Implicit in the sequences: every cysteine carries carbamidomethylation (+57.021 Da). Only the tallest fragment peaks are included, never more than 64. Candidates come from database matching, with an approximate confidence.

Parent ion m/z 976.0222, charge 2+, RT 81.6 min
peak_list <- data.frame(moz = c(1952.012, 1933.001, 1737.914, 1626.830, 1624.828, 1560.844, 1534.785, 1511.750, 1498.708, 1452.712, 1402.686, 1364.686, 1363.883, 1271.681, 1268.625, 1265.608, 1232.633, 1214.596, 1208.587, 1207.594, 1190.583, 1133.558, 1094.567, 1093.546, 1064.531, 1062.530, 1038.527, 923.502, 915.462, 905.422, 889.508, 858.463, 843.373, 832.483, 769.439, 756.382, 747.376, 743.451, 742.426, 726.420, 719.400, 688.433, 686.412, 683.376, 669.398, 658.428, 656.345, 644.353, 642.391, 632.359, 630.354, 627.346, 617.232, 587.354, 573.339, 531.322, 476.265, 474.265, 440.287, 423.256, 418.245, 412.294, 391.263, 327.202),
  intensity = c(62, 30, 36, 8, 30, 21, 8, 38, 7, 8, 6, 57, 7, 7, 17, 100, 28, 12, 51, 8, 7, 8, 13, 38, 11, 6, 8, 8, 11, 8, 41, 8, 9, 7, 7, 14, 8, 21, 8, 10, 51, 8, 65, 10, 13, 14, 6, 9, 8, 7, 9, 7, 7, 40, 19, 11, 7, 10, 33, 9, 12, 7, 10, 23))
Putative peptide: NVILFVGDGM[Oxidation]GISTLTAAR
Assignment confidence: 99%
Monoisotopic mass: 1950.0244 Da; Precursor error: +2.8 ppm; Residues the ladder does not order: N1-V2, G9-M10, S13-T14, T16-R19
Ions assigned:
- y13, 1265.608
- b6, 686.412
- y14, 1364.686
- y12, 1208.587
- y7, 719.400
- y9, 889.508
- b5, 587.354
- y15, 1511.750
- y11, 1093.546
- y17, 1737.914
- b4, 440.287
- y16, 1624.828
- b12, 1232.633
- b3, 327.202
- b7, 743.451
- y16-64, 1560.844
- y15^2+, 756.382
- a6, 658.428
- b6-17, 669.398
- y4, 418.245
- y5, 531.322
- b7-17, 726.420
- b4-17, 423.256
- y15-18^2+, 747.376
- b8, 858.463
- y12-18, 1190.583
- y8, 832.483
- a4, 412.294
- b14-18, 1402.686
- b10, 1062.530

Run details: Protease: trypsin. Data acquired on timsTOF Pro.